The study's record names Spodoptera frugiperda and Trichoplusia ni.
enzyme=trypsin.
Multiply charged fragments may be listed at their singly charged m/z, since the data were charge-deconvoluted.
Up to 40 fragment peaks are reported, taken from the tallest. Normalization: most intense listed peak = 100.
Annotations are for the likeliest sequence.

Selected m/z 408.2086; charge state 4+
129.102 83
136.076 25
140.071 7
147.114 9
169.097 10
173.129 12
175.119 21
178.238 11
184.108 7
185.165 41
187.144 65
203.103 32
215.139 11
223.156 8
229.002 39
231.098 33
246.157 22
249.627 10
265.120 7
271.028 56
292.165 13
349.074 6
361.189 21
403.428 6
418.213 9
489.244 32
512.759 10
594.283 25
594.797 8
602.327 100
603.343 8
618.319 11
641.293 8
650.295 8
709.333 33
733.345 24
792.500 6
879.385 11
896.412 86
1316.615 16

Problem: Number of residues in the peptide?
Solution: Peptide length = 13 residues.

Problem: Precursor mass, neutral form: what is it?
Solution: 1628.805 Da, obtained as 4 × (m/z − 1.00728).

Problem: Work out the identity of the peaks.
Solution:
147.114	y1 +K
618.319	y5
733.345	y6 +D
896.412	y7 +Y
512.759	y8 2+ +K
594.283	y9 2+ +Y
1316.615	y10 +E
709.333	y11 2+ +T
129.102	y1-H2O
879.385	y7-NH3
650.295	y10-NH3 2+
185.165	a2
136.076	imm. Y

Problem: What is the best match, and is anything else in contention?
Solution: IVTEYKYDNDNKK (99%)